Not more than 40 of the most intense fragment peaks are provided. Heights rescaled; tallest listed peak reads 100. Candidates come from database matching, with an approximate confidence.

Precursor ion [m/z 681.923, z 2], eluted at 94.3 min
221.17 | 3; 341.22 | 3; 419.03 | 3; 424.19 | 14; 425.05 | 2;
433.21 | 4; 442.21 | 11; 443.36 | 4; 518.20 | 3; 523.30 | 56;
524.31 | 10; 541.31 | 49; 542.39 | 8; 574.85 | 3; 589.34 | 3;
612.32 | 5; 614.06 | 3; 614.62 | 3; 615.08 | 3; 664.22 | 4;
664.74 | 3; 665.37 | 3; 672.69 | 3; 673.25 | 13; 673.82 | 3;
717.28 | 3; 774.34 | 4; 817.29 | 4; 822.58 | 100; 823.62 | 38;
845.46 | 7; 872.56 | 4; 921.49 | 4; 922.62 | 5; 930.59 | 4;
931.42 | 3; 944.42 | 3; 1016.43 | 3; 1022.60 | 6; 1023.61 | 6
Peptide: AAVVTVPLPVLQR (strong)
Mods: none
Theoretical neutral mass: 1361.8395 Da
Backbone bonds with an ion: 4 of 12
Source protein: Amine oxidase (AB1Y20_001243, A0AB34KCT6)
Species: Prymnesium parvum
Measured neutral mass: 1361.831 Da
Residues whose order the peaks leave open: A1-V4, P7-L8, P9-R13
What each peak is:
| m/z | ion |
|---|---|
| 341.22 | b4 |
| 424.19 | b5-H2O |
| 425.05 | b5-H2O 13C |
| 442.21 | b5 |
| 443.36 | b5 13C |
| 523.30 | b6-H2O |
| 524.31 | b6-H2O 13C |
| 541.31 | b6 |
| 542.39 | b6 13C |
| 612.32 | y5 |
| 822.58 | y7 |
| 823.62 | y7 13C |
| 921.49 | y8 |
| 1022.60 | y9 |

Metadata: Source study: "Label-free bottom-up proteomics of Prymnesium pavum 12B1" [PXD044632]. Derived from Prymnesium parvum. The sample: strain: 12B1; material: lyophilized cell pellet; extract: tryptic peptides (urea/SDS lysate). Digestion: trypsin. Data were collected with CID fragmentation on Orbitrap Fusion. Fragments were measured at unit resolution, so match them within 0.5 m/z.